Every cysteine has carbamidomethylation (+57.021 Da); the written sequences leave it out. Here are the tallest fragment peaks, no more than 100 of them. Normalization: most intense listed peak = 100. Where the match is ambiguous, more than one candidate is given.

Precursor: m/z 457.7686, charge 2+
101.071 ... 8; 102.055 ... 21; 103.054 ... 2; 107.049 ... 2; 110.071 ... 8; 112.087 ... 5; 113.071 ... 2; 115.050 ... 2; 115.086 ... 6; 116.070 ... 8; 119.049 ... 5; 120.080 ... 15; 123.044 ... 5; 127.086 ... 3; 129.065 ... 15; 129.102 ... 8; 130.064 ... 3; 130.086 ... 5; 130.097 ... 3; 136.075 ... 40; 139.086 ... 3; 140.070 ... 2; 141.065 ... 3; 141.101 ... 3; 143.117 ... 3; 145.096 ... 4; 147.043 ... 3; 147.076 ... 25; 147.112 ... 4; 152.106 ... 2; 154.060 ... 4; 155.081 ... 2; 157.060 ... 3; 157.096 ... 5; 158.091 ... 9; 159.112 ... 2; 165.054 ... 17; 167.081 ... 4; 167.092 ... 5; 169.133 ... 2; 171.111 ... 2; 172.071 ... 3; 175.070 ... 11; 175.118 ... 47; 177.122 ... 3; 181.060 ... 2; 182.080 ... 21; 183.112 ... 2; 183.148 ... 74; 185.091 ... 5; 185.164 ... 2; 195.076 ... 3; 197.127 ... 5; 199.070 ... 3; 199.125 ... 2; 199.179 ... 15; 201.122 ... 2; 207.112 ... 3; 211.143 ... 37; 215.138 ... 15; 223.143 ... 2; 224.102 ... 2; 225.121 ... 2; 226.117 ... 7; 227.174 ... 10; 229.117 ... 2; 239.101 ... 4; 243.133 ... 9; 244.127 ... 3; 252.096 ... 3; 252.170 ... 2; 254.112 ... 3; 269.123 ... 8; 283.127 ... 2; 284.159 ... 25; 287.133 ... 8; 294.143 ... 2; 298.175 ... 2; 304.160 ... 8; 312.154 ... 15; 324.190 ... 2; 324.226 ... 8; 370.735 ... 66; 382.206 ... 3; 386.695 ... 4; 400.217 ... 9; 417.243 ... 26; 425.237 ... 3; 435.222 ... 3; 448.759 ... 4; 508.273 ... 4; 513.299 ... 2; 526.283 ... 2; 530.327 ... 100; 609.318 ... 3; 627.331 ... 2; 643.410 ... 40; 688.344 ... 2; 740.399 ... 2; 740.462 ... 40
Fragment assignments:
imm. E 102.06
imm. R-NH3 112.09
a2 147.08
b2-H2O 157.06
int SP-CO 157.10
y1-NH3 158.09
int SP-H2O 167.08
b2 175.07
y1 175.12
int PI-CO 183.15
int SP 185.09
int II-CO 199.18
int PI 211.14
int LE-CO 215.14
int LE-H2O 225.12
int II 227.17
int LE 243.13
a3 244.13
b3-H2O 254.11
y2-NH3 287.13
int SPI 298.18
y2 304.16
int PII 324.23
y6++ 370.74
y3-NH3 400.22
y3 417.24
p-H2O++ 448.76
y4-NH3 513.30
y4 530.33
y5 643.41
y6 740.46
Proposed peptide: SSPIILER
P(correct): 0.99
Next best: nothing close
Chemical formula: C40H71N11O13
Theoretical neutral mass: 913.5233 Da
Precursor error: -0.7 ppm
Matched intensity: 63%
Bond coverage: 6 of 7
Protein's organism: Brugia malayi
Neutral mass: 913.523 Da
Order taken from the database: none

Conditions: Species sampled: Brugia malayi. Digestion was done with trypsin. The measurements used Q Exactive as the mass spectrometer and HCD for fragmentation.